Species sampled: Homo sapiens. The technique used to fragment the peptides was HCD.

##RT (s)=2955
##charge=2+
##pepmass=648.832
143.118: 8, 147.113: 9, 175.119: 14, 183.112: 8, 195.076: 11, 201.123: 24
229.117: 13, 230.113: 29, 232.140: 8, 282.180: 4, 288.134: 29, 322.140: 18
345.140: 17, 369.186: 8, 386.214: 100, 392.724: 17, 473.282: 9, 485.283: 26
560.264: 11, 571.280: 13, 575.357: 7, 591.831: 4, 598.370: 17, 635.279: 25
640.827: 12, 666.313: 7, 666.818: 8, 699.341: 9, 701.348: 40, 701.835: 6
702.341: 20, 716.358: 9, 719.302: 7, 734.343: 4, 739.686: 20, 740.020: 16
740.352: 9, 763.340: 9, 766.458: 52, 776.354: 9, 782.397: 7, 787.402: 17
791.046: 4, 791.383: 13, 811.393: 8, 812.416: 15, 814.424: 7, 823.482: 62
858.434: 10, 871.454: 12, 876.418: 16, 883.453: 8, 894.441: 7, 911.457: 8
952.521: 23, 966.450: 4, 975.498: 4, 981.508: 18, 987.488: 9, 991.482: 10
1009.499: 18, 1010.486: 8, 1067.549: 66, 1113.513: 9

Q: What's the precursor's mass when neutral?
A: Using (m/z − 1.00728) × 2, the mass is 1295.649 Da.

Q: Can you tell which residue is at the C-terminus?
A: Arginine, symbol R.

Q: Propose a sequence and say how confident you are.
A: TQDEGPALVPGGR (confidence 0.99)

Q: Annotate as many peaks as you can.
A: 386.214 y4 | 1067.549 y11 | 823.482 y9 | 766.458 y8 | 230.113 b2 | 485.283 y5 | 952.521 y10 | 598.370 y6 | 345.140 b3 | 175.119 y1 | 991.482 b10-NH3 | 911.457 b9 | 369.186 y4-NH3 | 883.453 a9 | 232.140 y2 | 282.180 int PAL